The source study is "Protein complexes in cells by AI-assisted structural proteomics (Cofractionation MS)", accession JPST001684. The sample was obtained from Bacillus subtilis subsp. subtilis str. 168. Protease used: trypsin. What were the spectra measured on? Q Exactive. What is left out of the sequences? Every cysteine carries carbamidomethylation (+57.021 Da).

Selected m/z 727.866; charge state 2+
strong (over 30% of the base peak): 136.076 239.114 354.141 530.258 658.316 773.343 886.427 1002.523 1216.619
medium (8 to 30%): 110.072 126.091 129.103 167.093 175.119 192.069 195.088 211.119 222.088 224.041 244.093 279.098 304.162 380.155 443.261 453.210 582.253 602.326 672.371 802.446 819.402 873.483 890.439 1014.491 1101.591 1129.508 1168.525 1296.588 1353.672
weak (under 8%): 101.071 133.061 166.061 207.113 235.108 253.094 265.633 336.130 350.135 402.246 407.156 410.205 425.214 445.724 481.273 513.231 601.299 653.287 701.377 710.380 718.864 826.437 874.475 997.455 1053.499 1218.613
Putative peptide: THDVEATVAEINR
Certainty: almost certain, 99%
Mods: none; Elemental formula: C60H99N19O23; Cleavages seen: 9 of 12; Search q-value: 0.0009; Protein match: 4-hydroxy-3-methylbut-2-en-1-yl diphosphate synthase (flavodoxin) (ispG, P54482); Position in protein: 38-50; Taxon: Bacillus subtilis; Stretches of unproven order: T7-V8, A9-E10, I11-N12
Fragment assignments: imm H 110.072, y1 175.119, a2 211.119, b2 239.114, int. HD 253.094, b3-H2O 336.130, b3 354.141, y3 402.246, a4 425.214, b4 453.210, b5 582.253, y5 602.326, b6 653.287, prec-H2O 2+ 718.864, y7 802.446, y8 873.483, y9 1002.523, y10 1101.591, y11 1216.619, y12 1353.672